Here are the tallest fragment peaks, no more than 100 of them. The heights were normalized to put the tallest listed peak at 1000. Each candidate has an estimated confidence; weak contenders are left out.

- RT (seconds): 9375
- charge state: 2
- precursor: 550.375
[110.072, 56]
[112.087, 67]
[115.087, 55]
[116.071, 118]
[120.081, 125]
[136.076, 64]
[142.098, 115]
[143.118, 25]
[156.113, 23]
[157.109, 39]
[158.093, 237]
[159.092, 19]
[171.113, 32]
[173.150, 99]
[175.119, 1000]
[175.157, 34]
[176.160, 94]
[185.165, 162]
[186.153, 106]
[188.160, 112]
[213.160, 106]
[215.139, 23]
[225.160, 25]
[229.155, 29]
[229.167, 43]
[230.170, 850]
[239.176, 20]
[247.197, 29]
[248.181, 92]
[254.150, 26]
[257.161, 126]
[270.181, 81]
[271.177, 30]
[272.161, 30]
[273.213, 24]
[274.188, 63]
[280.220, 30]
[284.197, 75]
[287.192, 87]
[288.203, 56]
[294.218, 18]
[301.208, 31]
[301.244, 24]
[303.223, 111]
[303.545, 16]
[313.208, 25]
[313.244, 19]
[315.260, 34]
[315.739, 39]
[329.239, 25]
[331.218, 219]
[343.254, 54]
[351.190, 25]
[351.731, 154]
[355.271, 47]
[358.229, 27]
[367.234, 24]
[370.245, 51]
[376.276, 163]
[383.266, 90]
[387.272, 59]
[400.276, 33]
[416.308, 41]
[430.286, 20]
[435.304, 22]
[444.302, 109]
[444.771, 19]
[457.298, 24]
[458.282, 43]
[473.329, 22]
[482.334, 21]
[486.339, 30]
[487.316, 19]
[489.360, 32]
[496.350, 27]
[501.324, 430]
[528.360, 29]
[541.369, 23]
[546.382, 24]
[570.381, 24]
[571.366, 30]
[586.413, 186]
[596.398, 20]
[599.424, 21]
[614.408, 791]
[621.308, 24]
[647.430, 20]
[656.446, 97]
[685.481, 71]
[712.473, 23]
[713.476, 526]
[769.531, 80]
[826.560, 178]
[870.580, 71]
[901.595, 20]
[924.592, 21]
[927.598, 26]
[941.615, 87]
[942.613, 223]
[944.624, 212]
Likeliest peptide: [TMT6plex]-TLGLVLVR
Reliability: very high, 99%
Mods: a TMT 6/10/11-plex tag on the N-terminus
Bond coverage: 7 of 7
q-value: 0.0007
Precursor neutral mass: 1098.735 Da
Residues whose order the peaks leave open: none
Fragment matches: 112.087 [Imm-R-17], 143.118 [int LG-28], 157.109 [y_1-18], 158.093 [y_1-17], 171.113 [int LG], 175.119 [y_1], 185.165 [int LV-28], 213.160 [int LV], 230.170 [cleaved tag], 257.161 [y_2-17], 270.181 [int GLV], 274.188 [y_2], 284.197 [int LGL], 303.223 [a_1], 331.218 [b_1], 370.245 [y_3-17], 383.266 [int LGLV], 387.272 [y_3], 416.308 [a_2], 444.302 [b_2], 473.329 [a_3], 486.339 [y_4], 501.324 [b_3], 541.369 [precursor-18^2], 586.413 [a_4], 596.398 [b_4-18], 599.424 [y_5], 614.408 [b_4], 656.446 [y_6], 685.481 [a_5], 713.476 [b_5], 769.531 [y_7], 826.560 [b_6]

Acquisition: Sampled organism(s): Emiliania huxleyi. The protein sample was treated with trypsin for digestion. Mass spectrometer Q Exactive HF, fragmentation HCD.